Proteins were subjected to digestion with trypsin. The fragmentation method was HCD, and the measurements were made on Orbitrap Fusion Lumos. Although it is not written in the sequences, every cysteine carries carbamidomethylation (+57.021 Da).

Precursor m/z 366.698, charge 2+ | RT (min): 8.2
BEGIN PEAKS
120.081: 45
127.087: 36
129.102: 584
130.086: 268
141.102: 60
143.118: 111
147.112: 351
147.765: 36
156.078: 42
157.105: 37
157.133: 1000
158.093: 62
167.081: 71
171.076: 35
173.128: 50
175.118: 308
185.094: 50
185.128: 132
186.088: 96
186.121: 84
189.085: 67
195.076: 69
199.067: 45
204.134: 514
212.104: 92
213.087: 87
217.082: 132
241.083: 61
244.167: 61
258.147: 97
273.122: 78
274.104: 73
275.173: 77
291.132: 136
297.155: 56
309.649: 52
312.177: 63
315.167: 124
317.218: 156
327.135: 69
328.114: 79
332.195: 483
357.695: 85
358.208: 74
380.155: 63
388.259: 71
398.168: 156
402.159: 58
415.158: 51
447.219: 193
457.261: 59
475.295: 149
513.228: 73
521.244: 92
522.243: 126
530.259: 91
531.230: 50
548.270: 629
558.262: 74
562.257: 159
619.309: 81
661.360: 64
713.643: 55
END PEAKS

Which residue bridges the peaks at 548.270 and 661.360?
With a residue mass of 113.084, leucine or isoleucine (L/I) matches the gap of 113.090.

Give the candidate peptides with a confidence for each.
ALTDGQK
Chance of being right: 99%
Runners-up: none close

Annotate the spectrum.
129.102 y1-18; 130.086 y1-17; 147.112 y1; 157.133 a2; 158.093 internal-GQ-28; 185.128 b2; 186.088 internal-GQ; 217.082 internal-TD; 258.147 y2-17; 274.104 internal-TDG; 275.173 y2; 315.167 y3-17; 332.195 y3; 357.695 prec-18^2; 447.219 y4; 530.259 y5-18; 548.270 y5; 661.360 y6

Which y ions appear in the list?
y1, y2, y3, y4, y5 and y6.